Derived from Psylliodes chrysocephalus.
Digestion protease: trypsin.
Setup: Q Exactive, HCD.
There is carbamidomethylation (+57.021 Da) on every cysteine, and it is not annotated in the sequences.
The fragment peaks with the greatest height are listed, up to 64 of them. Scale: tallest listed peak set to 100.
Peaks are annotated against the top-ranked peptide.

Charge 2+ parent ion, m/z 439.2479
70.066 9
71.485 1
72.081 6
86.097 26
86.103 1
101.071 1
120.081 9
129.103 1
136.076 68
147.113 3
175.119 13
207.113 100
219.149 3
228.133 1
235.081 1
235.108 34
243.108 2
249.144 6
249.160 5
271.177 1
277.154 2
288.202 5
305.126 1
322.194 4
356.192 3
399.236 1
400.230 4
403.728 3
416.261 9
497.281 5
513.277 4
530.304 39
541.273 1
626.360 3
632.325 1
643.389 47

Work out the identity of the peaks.
y1 at 175.119, y2 at 288.202, y3 at 416.261, y4 at 530.304, y5 at 643.389, y5^2 at 322.194, y6^2 at 403.728, b2 at 235.108, y2-NH3 at 271.177, y3-NH3 at 399.236, y4-NH3 at 513.277, y5-NH3 at 626.360, a2 at 207.113, int(LN) at 228.133, int(NQ) at 243.108, int(YL-CO) at 249.160, int(YL) at 277.154, int(LNQ) at 356.192, immonium L/I at 86.097, immonium Q at 101.071, immonium Y at 136.076

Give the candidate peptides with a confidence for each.
AYLNQLR
Estimated probability: 99%

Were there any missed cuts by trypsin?
Count: 0.

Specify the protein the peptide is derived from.
NADH dehydrogenase [ubiquinone] 1 alpha subcomplex subunit 13 (PSYICH_LOCUS1500, A0A9P0CHZ6), residues 83 to 89.